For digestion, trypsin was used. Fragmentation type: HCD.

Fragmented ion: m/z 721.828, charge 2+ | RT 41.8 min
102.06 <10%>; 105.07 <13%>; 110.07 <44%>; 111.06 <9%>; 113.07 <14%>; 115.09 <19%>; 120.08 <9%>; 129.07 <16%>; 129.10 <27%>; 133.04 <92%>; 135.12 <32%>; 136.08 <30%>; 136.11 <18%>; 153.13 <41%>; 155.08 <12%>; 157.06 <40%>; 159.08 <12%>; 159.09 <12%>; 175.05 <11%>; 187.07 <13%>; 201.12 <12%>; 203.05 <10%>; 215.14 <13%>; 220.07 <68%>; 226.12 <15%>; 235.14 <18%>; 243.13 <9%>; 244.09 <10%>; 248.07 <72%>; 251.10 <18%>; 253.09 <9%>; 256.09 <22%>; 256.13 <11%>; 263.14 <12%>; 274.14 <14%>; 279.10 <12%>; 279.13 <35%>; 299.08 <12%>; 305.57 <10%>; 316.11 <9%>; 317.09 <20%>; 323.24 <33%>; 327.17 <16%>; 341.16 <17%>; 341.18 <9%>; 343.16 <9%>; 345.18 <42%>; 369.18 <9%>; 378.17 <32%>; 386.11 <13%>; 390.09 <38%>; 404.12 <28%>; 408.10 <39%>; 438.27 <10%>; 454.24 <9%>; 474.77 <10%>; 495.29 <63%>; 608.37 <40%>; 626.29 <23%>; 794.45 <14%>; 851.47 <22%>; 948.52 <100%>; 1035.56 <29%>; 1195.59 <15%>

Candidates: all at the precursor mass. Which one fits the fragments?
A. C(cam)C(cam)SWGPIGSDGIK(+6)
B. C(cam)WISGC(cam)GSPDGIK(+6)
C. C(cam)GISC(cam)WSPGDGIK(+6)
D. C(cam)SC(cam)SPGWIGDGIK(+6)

Which one? D, C(cam)SC(cam)SPGWIGDGIK(+6). b and y ions matched to peaks: 5 for A, 3 for B, 4 for C and 13 for D.

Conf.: very strong, 99%
Identified fragments:
153.13: y1
323.24: y3
438.27: y4
495.29: y5
608.37: y6
794.45: y7
851.47: y8
948.52: y9
474.77: y9²⁺
1035.56: y10
1195.59: y11
248.07: b2
408.10: b3
135.12: y1-H2O
136.11: y1-NH3
390.09: b3-H2O
133.04: a1
220.07: a2
155.08: internal PG
341.16: internal PGW
343.16: internal IGDG
454.24: internal PGWI
626.29: internal PGWIGD
159.09: immonium W